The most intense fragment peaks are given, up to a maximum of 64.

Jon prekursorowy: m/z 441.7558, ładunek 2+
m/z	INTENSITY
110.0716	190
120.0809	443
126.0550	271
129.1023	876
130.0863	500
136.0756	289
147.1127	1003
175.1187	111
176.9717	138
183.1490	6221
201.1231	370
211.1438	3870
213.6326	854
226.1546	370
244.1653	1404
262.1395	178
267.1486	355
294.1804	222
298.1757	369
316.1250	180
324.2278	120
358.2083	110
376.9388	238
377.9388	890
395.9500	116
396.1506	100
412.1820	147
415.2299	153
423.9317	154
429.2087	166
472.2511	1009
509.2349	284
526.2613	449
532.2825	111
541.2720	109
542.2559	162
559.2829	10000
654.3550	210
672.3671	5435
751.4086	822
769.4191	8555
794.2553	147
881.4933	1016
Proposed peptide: IPLSGGNPK (99%)
Chemical formula: C39H67N11O12
Mass error: -0.0 ppm
Species: Synechocystis sp.
Stretches of unproven order: none
Assignments:
y1 147.1127
y2 244.1653
y3 358.2083
y4 415.2299
y5 472.2511
y6 559.2829
y7 672.3671
y8 769.4191
b2 211.1438
b3 324.2278
y1-H2O 129.1023
y1-NH3 130.0863
y2-H2O 226.1546
y6-H2O 541.2720
y6-NH3 542.2559
y7-H2O 654.3550
y8-H2O 751.4086
a2 183.1490
int. LS 201.1231
int. PLS 298.1757
int. SGGN 316.1250
int. PLSGGN 526.2613

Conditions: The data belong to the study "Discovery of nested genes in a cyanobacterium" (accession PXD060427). Material from Synechocystis sp. PCC 6803 was analysed. The sample: strain: PCC 6803 wild type; material: cells; genotype: wild type carrying rhamnose-inducible FLAG-tagged protein plasmid; medium: CD medium, high-density cultivation; time: 24 h after rhamnose induction; extract: anti-FLAG co-immunoprecipitation eluate. Protein cleavage by trypsin. The instrument used was Q Exactive HF. Note that fragments of known charge are reported as if singly charged.